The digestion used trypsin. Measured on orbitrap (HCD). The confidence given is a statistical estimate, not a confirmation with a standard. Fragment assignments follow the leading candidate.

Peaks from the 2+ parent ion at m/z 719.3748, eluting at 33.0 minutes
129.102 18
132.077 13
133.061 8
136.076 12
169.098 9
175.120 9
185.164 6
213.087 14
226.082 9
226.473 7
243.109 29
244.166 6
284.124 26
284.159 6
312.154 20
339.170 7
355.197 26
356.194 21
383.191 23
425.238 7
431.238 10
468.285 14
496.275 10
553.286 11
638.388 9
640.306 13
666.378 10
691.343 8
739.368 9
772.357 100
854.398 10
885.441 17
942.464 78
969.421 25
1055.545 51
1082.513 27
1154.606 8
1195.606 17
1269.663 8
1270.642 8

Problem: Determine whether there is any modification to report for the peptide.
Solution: No modifications to list.

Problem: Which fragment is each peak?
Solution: 175.120: y1 +R, 431.238: y3 +QQ, 772.357: y6 +PED, 885.441: y7 +L, 942.464: y8 +G, 1055.545: y9 +L, 1154.606: y10 +V, 1269.663: y11 +D, 169.098: b2 +AP, 284.124: b3 +D, 383.191: b4 +V, 496.275: b5 +L, 666.378: b7 +GL, 355.197: a4, 468.285: a5, 638.388: a7, 213.087: int PD, 312.154: int PDV, 425.238: int PDVL

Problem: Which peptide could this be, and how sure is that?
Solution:
1. APDVLGLPEDQQR	fairly confident, 90%
Another precursor seems to contribute: NQLLDDVSGGYTR (2+, m/z 719.35): 243.109: b2, 356.194: b3, 640.306: y6, 739.368: y7, 854.398: y8, 969.421: y9, 1082.513: y10